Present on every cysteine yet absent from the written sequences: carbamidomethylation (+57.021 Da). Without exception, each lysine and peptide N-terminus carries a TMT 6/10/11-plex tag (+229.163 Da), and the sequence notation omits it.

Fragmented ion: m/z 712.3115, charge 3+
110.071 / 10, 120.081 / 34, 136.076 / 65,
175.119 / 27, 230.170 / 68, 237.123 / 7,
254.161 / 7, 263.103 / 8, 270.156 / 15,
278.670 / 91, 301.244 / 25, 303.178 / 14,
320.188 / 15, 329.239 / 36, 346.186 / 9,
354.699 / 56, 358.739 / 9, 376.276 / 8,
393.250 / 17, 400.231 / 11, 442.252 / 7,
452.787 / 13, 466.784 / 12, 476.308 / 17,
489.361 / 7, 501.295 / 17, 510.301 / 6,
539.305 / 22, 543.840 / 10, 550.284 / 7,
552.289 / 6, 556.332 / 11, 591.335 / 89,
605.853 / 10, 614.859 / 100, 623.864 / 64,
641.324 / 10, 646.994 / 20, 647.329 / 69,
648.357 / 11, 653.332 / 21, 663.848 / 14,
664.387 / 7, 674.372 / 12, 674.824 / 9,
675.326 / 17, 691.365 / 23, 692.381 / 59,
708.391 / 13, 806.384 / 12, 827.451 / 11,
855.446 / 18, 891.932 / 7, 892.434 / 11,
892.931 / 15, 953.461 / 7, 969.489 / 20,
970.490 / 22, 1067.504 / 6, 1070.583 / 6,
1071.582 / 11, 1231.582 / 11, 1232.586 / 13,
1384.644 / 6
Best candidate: VFDTYNFDS(+79.97)T(+79.97)PRQR
Probability correct: 0.99
PTMs: phosphorylation on S9 and phosphorylation on T10; Monoisotopic mass: 2133.9125 Da; Precursor mass error: +0.1 ppm; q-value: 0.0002; Taxon: Plasmodium falciparum
Annotated peaks: 175.119 (y1 +R), 303.178 (y2 +Q), 556.332 (y4 +PR), 278.670 (y4 2+), 329.239 (b1 +V), 476.308 (b2 +F), 591.335 (b3 +D), 692.381 (b4 +T), 855.446 (b5 +Y), 969.489 (b6 +N), 1231.582 (b8 +FD), 442.252 (y3-NH3), 539.305 (y4-NH3), 270.156 (y4-NH3 2+), 320.188 (y5-H3PO4 2+), 674.372 (b4-H2O), 301.244 (a1), 664.387 (a4), 827.451 (a5), 254.161 (int PR), 263.103 (int FD), 120.081 (Imm-F), 136.076 (Imm-Y), 230.170 (cleaved tag), 970.490 (b6 isotope), 1232.586 (b8 isotope)

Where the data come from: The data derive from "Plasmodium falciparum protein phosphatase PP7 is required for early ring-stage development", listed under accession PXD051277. The sample was prepared from Plasmodium falciparum 3D7. Experimental condition: strain: 3D7 DiCre PP7-HA:loxP; material: schizonts (saponin-lysed parasite pellet); medium: RPMI 1640 with Albumax II in human erythrocytes; extract: SMOAC phosphopeptide enrichment, basic reversed-phase fractionation; tmt channels: vehicle (DMSO) vs rapamycin-induced PP7 disruption, 5 each; fraction: fraction 4. Proteolysis: trypsin. The fragmentation method was HCD, and the measurements were made on Orbitrap Eclipse.